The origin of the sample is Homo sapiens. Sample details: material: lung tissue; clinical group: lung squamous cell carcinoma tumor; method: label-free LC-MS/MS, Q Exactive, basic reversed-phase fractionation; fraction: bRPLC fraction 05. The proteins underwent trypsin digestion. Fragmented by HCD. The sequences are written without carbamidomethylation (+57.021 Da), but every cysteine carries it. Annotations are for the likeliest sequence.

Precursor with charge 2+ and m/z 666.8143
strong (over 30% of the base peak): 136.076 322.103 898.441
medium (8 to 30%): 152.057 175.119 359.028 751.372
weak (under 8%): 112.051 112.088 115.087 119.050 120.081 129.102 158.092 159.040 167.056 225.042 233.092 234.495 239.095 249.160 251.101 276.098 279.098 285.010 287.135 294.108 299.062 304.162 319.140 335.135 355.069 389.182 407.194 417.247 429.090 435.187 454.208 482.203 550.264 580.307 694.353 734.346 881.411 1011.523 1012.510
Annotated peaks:
mz,ion
136.076,Y immonium
898.441,y7
322.103,b2
751.372,y6
175.119,y1
120.081,F immonium
1011.523,y8
294.108,a2
435.187,b3
319.140,internal-FGN
694.353,y5
304.162,y2
335.135,internal-GNY
881.411,y7-NH3
287.135,y2-NH3
417.247,y3
159.040,b1
482.203,internal-FGNY
407.194,a3
580.307,y4
158.092,y1-NH3
734.346,y6-NH3
112.088,R-NH3 immonium
Candidates, best first:
- [Carbamyl]-DYIFGNYIER | confident
Modifications: carbamylation on the N-terminus | Molecular formula: C61H85N15O19 | Monoisotopic mass: 1331.6146 Da | Matched intensity: 74% | Cleavages seen: 9 of 9 | Organism: Homo sapiens | Observed mass: 1331.614 Da